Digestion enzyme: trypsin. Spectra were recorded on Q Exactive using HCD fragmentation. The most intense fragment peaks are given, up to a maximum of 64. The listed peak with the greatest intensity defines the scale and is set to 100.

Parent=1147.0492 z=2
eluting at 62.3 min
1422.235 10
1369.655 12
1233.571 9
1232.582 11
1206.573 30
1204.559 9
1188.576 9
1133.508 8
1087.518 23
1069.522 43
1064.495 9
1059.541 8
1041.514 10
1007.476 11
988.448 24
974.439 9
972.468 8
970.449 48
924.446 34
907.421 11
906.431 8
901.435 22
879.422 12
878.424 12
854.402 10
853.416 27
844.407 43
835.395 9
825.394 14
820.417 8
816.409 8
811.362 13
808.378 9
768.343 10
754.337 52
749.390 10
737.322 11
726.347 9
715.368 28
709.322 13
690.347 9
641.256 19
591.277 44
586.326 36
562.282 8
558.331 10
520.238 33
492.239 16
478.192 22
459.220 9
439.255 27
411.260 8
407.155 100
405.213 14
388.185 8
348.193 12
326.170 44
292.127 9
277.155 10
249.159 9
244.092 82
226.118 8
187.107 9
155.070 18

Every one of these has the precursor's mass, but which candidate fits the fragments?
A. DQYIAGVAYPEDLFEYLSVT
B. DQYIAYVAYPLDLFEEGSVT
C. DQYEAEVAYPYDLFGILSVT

DQYIAYVAYPLDLFEEGSVT, labeled B. How many b and y ions match? 4 for A, 12 for B and 2 for C.

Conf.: confident
Ions assigned: y5+ 492.24, y7+ 768.34, y11+ 1206.57, y12+ 1369.66, b2+ 244.09, b3+ 407.16, b4+ 520.24, b5+ 591.28, b6+ 754.34, b7+ 853.42, b8+ 924.45, b9+ 1087.52, y11-H2O+ 1188.58, b6-NH3+ 737.32, b7-H2O+ 835.40, b8-H2O+ 906.43, b8-NH3+ 907.42, a6+ 726.35, SV internal 187.11, YI-CO internal 249.16, YI internal 277.16, QY internal 292.13, PLD internal 326.17, YIA internal 348.19, QYI internal 405.21, PLDL internal 439.26, PLDLF internal 586.33, PLDLFE internal 715.37